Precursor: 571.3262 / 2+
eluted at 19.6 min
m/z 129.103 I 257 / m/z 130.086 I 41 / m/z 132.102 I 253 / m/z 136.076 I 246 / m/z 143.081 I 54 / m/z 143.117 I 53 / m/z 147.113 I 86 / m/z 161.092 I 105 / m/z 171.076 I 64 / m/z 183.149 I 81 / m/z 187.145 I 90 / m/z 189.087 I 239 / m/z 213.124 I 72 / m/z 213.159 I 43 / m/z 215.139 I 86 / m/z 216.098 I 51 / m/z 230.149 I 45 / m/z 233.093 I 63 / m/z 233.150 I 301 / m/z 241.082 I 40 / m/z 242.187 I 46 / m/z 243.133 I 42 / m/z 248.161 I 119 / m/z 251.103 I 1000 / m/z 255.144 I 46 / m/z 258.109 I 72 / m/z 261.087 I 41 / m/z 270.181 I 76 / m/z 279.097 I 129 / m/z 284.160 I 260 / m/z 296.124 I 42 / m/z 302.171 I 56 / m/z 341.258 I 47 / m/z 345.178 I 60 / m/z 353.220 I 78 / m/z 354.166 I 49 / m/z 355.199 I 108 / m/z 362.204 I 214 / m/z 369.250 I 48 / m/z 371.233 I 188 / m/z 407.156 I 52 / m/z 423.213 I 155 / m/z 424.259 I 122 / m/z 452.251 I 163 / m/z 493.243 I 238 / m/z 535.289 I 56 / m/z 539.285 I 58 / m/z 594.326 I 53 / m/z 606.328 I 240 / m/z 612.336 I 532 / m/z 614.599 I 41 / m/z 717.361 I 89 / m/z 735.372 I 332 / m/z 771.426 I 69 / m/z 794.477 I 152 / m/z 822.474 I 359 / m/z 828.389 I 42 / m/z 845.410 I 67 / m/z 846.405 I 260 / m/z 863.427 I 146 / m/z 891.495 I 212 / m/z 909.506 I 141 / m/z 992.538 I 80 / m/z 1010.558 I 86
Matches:
1. KLEPSGPISTI (0.99)
Modified residues: none
Molecular formula: C51H88N12O17
Calculated monoisotopic mass: 1140.6390 Da
Error: -1.0 ppm
Explained intensity: 35%
Bonds covered: 7 of 10
Observed mass: 1140.638 Da
Peptide ends: one end was not made by the enzyme
Matched peaks:
m/z 129.103 I 257 ? / m/z 130.086 I 41 ? / m/z 132.102 I 253 y(1) / m/z 136.076 I 246 ? / m/z 143.081 I 54 ? / m/z 143.117 I 53 ? / m/z 147.113 I 86 ? / m/z 161.092 I 105 ? / m/z 171.076 I 64 ? / m/z 183.149 I 81 ? / m/z 187.145 I 90 ? / m/z 189.087 I 239 ? / m/z 213.124 I 72 ? / m/z 213.159 I 43 ? / m/z 215.139 I 86 y(2)-18 / m/z 216.098 I 51 ? / m/z 230.149 I 45 ? / m/z 233.093 I 63 ? / m/z 233.150 I 301 y(2) / m/z 241.082 I 40 ? / m/z 242.187 I 46 b(2) / m/z 243.133 I 42 ? / m/z 248.161 I 119 ? / m/z 251.103 I 1000 ? / m/z 255.144 I 46 ? / m/z 258.109 I 72 ? / m/z 261.087 I 41 ? / m/z 270.181 I 76 ? / m/z 279.097 I 129 ? / m/z 284.160 I 260 ? / m/z 296.124 I 42 ? / m/z 302.171 I 56 y(3)-18 / m/z 341.258 I 47 ? / m/z 345.178 I 60 ? / m/z 353.220 I 78 b(3)-18 / m/z 354.166 I 49 ? / m/z 355.199 I 108 b(7)^2 / m/z 362.204 I 214 ? / m/z 369.250 I 48 ? / m/z 371.233 I 188 b(3) / m/z 407.156 I 52 ? / m/z 423.213 I 155 ? / m/z 424.259 I 122 ? / m/z 452.251 I 163 internal-PSGPI / m/z 493.243 I 238 ? / m/z 535.289 I 56 ? / m/z 539.285 I 58 internal-PSGPIS / m/z 594.326 I 53 b(6)-18 / m/z 606.328 I 240 ? / m/z 612.336 I 532 b(6) / m/z 614.599 I 41 ? / m/z 717.361 I 89 ? / m/z 735.372 I 332 ? / m/z 771.426 I 69 y(8) / m/z 794.477 I 152 a(8) / m/z 822.474 I 359 b(8) / m/z 828.389 I 42 ? / m/z 845.410 I 67 ? / m/z 846.405 I 260 ? / m/z 863.427 I 146 ? / m/z 891.495 I 212 b(9)-18 / m/z 909.506 I 141 b(9) / m/z 992.538 I 80 b(10)-18 / m/z 1010.558 I 86 b(10)

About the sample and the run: The analysed material came from Saccharomyces cerevisiae. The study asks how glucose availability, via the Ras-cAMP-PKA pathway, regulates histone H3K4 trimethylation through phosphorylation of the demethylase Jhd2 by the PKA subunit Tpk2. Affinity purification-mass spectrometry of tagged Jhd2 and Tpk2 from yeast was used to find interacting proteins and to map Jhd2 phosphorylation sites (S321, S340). The sample: material: affinity-purified protein complexes from cell lysate; medium: YPD rich medium; time: grown to OD600 1.0; extract: anti-FLAG or IgG bead affinity purification, on-bead trypsin digest. The proteins underwent trypsin digestion. The instrument in this experiment was Q Exactive HF; ions were fragmented by HCD.